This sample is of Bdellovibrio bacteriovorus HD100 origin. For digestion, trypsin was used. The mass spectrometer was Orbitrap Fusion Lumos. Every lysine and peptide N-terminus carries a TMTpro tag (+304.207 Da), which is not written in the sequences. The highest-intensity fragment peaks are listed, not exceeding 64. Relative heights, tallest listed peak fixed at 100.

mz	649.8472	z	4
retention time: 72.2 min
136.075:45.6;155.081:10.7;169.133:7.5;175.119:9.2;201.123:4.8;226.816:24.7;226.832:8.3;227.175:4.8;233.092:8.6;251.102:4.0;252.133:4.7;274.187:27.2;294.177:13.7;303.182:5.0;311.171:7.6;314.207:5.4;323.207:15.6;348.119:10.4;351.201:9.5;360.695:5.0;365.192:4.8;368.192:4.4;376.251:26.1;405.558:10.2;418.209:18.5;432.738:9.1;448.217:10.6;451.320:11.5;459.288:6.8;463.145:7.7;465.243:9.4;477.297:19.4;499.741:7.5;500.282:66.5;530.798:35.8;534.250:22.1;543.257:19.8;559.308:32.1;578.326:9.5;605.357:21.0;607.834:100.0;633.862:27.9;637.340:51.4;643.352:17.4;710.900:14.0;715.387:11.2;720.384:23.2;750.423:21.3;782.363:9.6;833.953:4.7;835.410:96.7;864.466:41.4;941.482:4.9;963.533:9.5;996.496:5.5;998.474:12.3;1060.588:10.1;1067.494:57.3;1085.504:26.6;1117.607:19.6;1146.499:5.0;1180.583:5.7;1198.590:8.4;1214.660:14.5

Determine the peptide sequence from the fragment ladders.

The precursor is at m/z 649.8472, its charge is 4+, and its neutral mass is 2595.360 Da.

y ladder (C-terminus first), start = water + proton (19.018):
y1 175.119: +156.101 = R
y2 274.187: +99.068 = V
y4 500.282: +226.095 = possibly E + P (order not shown)
y5 637.340: +137.058 = H
y6 750.423: +113.083 = L/I
y7 864.466: +114.043 = N
y8 963.533: +99.067 = V
y9 1060.588: +97.055 = P
y10 1117.607: +57.019 = G
y11 1214.660: +97.053 = P
Last y ion to whole peptide (MH+): 1381.71 = an open gap

b ions: N-terminus first, starting mass one proton (1.007):
b1 376.251: +375.244 = A with the terminal +304.21
b2 477.297: +101.046 = T
b3 605.357: +128.060 = Q
b4 720.384: +115.027 = D
b5 835.410: +115.026 = D
b6 998.474: +163.064 = Y
b7 1085.504: +87.030 = S
b8 1198.590: +113.086 = L/I

Given the precursor mass, the b ion at 1198.590 and the y ion at 1214.660 break bonds that are 184.12 apart: possibly A + L/I (order not shown)

That gives ATQDDYSL{184.12}PGPVNLH{226.095}VR; these steps do not settle the rest. Read L as L or I.

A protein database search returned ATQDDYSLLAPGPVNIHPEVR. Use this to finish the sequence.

- LA: calculated 184.121, observed 184.12
- PE: calculated 226.095, observed 226.095
Total: 2595.362 Da calculated, 2595.360 Da from the precursor.

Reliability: 99%
Annotation: 136.08 imm(Y), 155.08 int. PG, 175.12 y_1, 201.12 int. SL, 227.18 int. LL, 233.09 int. YS-H2O, 251.10 int. YS, 252.13 int. PGP, 274.19 y_2, 311.17 int. PVN, 314.21 int. SLL, 351.20 int. PGPV, 365.19 int. NIH, 368.19 int. GPVN, 376.25 b_1, 405.56 y_11³⁺, 432.74 y_7²⁺, 459.29 b_2-H2O, 465.24 int. PGPVN, 477.30 b_2, 500.28 y_4, 530.80 y_9²⁺, 559.31 y_10²⁺, 578.33 int. PGPVNI, 605.36 b_3, 607.83 y_11²⁺, 637.34 y_5, 643.35 y_12²⁺, 720.38 b_4, 750.42 y_6, 835.41 b_5, 864.47 y_7, 963.53 y_8, 998.47 b_6, 1060.59 y_9, 1067.49 b_7-H2O, 1085.50 b_7, 1117.61 y_10, 1180.58 b_8-H2O, 1198.59 b_8, 1214.66 y_11